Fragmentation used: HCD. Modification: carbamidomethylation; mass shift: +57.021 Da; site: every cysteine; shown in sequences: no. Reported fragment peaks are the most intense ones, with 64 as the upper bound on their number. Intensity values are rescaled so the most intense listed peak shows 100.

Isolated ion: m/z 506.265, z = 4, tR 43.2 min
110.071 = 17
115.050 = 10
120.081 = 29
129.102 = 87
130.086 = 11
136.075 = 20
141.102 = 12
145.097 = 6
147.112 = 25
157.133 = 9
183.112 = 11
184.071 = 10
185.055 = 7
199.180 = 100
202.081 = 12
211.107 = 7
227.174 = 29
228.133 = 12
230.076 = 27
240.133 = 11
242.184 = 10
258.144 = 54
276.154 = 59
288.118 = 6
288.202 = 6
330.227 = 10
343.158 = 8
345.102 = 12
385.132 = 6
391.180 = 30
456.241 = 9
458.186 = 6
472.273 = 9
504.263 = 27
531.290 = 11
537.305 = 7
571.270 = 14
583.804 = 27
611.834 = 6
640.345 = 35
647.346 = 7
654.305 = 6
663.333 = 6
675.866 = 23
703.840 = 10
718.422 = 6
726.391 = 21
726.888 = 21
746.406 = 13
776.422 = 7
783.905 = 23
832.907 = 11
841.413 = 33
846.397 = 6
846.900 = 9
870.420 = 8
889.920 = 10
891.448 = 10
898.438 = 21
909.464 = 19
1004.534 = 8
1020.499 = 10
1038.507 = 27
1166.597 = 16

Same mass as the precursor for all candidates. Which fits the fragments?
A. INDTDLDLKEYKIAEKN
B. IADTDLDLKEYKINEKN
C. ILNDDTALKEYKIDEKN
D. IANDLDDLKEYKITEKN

C, namely ILNDDTALKEYKIDEKN. Matched b and y ions per candidate: 3 for A, 0 for B, 14 for C and 1 for D.

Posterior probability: 0.99
What each peak is: 746.406 -> y6 | 909.464 -> y7 | 1038.507 -> y8 | 1166.597 -> y9 | 583.804 -> y9^2+ | 640.345 -> y10^2+ | 675.866 -> y11^2+ | 726.391 -> y12^2+ | 783.905 -> y13^2+ | 841.413 -> y14^2+ | 898.438 -> y15^2+ | 227.174 -> b2 | 456.241 -> b4 | 571.270 -> b5 | 115.050 -> y1-18 | 891.448 -> y7-18 | 1020.499 -> y8-18 | 832.907 -> y14-17^2+ | 889.920 -> y15-17^2+ | 654.305 -> b6-18 | 199.180 -> a2 | 202.081 -> internal-ND-28 | 228.133 -> internal-LN | 230.076 -> internal-ND | 240.133 -> internal-KE-18 | 242.184 -> internal-LK | 258.144 -> internal-KE | 288.118 -> internal-DTA | 343.158 -> internal-LND | 345.102 -> internal-NDD | 458.186 -> internal-LNDD | 136.075 -> Imm-Y | 726.888 -> y12^2+ isotope